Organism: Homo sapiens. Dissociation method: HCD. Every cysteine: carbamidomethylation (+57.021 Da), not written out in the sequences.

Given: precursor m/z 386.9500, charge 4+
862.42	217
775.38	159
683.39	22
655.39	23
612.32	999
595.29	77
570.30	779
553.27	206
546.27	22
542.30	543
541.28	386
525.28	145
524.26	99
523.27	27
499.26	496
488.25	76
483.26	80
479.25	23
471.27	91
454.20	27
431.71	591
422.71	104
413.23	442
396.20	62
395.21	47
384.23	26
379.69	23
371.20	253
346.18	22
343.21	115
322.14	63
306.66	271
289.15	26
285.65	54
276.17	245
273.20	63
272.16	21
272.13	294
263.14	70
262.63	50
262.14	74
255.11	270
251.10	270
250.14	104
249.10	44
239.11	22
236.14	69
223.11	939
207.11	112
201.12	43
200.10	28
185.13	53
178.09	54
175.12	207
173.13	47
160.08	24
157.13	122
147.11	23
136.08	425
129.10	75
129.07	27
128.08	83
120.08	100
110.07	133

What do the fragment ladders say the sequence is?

The precursor ion (m/z 386.9500, charge 4+) has a neutral mass of 1543.771 Da.

y series, read from the C-terminus, beginning at water plus a proton (19.018):
y1 175.12: +156.10 = R
y2 276.17: +101.05 = T
y3 413.23: +137.06 = H
y4 541.28: +128.05 = Q
y5 612.32: +71.04 = A
y6 775.38: +163.06 = Y
y7 862.42: +87.04 = S
Beyond the last y ion, up to the whole peptide (MH+): 682.36 = unidentified residues

b ladder, starting at 1.007 for a proton, read from the N-terminus:
b2 272.13: +271.12 = maybe D + R; order not shown
b3 371.20: +99.07 = V
b4 499.26: +128.06 = Q
b5 570.30: +71.04 = A
b6 683.39: +113.09 = L/I

Sequence with mass gaps: [271.12 Da]VQALSYAQHTR. Each L may be isoleucine.

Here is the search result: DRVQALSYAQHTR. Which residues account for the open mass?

- DR: calculated 271.128, observed 271.12
Total: 1543.786 Da calculated, 1543.771 Da from the precursor.

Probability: 90%
What each peak is: 175.12 [y1] | 276.17 [y2] | 413.23 [y3] | 207.11 [y3 2+] | 541.28 [y4] | 612.32 [y5] | 306.66 [y5 2+] | 775.38 [y6] | 862.42 [y7] | 431.71 [y7 2+] | 488.25 [y8 2+] | 272.13 [b2] | 371.20 [b3] | 499.26 [b4] | 250.14 [b4 2+] | 570.30 [b5] | 285.65 [b5 2+] | 683.39 [b6] | 395.21 [y3-H2O] | 396.20 [y3-NH3] | 523.27 [y4-H2O] | 524.26 [y4-NH3] | 262.14 [y4-H2O 2+] | 262.63 [y4-NH3 2+] | 595.29 [y5-NH3] | 379.69 [y6-NH3 2+] | 422.71 [y7-H2O 2+] | 479.25 [y8-H2O 2+] | 255.11 [b2-NH3] | 553.27 [b5-NH3] | 343.21 [a3] | 471.27 [a4] | 542.30 [a5] | 655.39 [a6] | 157.13 [internal AL-CO] | 173.13 [internal LS-CO] | 185.13 [internal AL] | 200.10 [internal QA] | 201.12 [internal LS] | 223.11 [internal SY-CO] | 239.11 [internal HT] | 251.10 [internal SY] | 272.16 [internal ALS] | 322.14 [internal SYA] | 384.23 [internal RVQ] | 110.07 [imm(H)] | 136.08 [imm(Y)]